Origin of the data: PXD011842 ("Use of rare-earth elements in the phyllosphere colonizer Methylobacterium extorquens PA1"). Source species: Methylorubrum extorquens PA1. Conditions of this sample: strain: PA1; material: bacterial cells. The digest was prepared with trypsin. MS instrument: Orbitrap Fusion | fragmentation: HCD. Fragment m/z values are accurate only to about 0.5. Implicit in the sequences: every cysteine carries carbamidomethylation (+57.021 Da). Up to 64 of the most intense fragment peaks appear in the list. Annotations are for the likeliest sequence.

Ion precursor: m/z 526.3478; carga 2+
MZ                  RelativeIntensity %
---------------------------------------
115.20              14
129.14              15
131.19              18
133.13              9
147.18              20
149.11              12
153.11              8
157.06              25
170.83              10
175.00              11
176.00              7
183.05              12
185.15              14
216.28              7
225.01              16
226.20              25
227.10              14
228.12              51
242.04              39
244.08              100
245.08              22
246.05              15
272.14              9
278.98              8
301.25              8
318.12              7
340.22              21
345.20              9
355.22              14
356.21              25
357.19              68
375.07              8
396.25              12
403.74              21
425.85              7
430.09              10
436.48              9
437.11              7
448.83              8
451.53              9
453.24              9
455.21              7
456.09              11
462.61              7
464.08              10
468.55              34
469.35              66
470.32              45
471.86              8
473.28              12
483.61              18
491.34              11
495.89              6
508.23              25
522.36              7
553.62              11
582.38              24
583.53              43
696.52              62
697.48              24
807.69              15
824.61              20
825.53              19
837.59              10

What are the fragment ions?
147.18 y1 +K | 244.08 y2 +P | 357.19 y3 +L | 470.32 y4 +L | 583.53 y5 +I | 696.52 y6 +L | 824.61 y7 +Q | 115.20 b1 +(+43.01)-A | 228.12 b2 +L | 356.21 b3 +Q | 582.38 b5 +LI | 129.14 y1-H2O | 226.20 y2-H2O | 340.22 y3-NH3 | 469.35 b4 or y8++ | 697.48 y6 iso1

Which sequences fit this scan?
(+43.01)-ALQLILLPK (fairly high, 90%)

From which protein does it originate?
Peptide chain release factor 1 (prfA, A9W1A4), residues 97 to 105.

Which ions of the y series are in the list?
y1, y2, y3, y4, y5, y6 and y7.

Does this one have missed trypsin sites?
The peptide contains none.